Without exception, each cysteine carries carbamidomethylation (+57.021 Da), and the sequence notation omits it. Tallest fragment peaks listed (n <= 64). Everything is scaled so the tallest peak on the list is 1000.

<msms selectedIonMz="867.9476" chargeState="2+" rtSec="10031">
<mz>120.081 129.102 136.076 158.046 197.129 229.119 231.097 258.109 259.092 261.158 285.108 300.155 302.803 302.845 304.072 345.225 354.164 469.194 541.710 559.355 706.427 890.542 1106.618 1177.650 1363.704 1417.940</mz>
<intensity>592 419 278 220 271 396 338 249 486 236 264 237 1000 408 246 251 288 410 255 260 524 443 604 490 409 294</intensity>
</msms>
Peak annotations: immonium F = 120.081 | int(LD) = 229.119 | a2 = 231.097 | int(DAA) = 258.109 | b2 = 259.092 | int(LF) = 261.158 | int(LDA) = 300.155 | y3 = 345.225 | b3-H2O = 354.164 | b4-H2O = 469.194 | y5 = 559.355 | y6 = 706.427 | y8 = 890.542 | y10 = 1106.618 | y11 = 1177.650 | y13 = 1363.704
ID: EELDAASEALFTLIGR (99%)
Calculated monoisotopic mass: 1733.8836 Da
Mass error: -1.7 ppm
Bonds covered: 8 of 15
Measured neutral mass: 1733.881 Da

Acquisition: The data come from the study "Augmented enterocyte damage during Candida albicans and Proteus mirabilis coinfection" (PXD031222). Species listed for the study: Candida albicans and Proteus mirabilis HI4320. Enzyme used for proteolysis: trypsin. Measured on Q Exactive HF.